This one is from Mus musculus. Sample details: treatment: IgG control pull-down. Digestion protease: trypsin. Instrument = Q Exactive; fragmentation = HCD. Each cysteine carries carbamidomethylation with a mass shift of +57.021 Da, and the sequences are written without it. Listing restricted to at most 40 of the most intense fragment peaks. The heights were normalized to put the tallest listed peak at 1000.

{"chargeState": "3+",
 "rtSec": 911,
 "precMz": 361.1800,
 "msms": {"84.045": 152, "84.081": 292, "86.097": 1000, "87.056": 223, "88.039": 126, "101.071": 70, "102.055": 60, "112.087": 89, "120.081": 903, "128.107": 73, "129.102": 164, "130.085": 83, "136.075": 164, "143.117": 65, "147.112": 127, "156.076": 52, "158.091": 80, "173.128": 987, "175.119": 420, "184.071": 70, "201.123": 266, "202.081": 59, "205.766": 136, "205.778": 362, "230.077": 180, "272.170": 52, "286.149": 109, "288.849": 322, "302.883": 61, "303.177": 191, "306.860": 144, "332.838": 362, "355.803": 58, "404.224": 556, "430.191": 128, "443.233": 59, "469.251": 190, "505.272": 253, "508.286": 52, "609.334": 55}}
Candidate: SLNDFTTQR, probability 0.99
Mods: none
Formula: C45H72N14O17
Calculated mass: 1080.5200 Da
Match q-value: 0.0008
Protein: Myosin-6 (Myh6, Q02566)
Location: 1271-1279
Ions assigned: 84.045 is immonium Q-NH3, 86.097 is immonium L/I, 87.056 is immonium N, 88.039 is immonium D, 101.071 is immonium Q, 112.087 is immonium R-NH3, 120.081 is immonium F, 158.091 is y1-NH3, 173.128 is a2, 175.119 is y1, 201.123 is b2, 202.081 is ND-CO internal, 230.077 is ND internal, 286.149 is y2-NH3, 303.177 is y2, 404.224 is y3, 430.191 is b4, 505.272 is y4